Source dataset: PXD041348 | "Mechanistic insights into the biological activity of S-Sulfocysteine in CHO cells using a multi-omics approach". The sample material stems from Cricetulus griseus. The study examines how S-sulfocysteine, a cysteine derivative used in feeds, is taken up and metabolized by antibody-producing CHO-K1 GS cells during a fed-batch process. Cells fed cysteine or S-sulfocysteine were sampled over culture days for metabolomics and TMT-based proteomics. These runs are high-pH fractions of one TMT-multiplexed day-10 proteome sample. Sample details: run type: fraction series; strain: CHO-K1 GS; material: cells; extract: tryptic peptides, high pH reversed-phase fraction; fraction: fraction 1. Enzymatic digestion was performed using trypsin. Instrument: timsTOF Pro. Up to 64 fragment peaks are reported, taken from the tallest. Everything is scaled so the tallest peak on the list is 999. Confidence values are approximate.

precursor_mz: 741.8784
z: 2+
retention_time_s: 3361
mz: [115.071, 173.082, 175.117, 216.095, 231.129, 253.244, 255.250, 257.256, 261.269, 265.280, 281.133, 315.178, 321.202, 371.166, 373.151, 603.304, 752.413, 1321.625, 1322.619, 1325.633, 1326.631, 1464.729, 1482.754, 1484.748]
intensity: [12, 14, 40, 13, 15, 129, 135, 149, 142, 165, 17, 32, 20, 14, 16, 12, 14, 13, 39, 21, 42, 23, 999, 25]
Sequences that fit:
* [TMTpro]-QMTSQGEELR	0.60
* other	0.40
Precursor neutral mass: 1481.742 Da
Identified fragments:
175.12 → y1
603.30 → y5
1482.75 → parent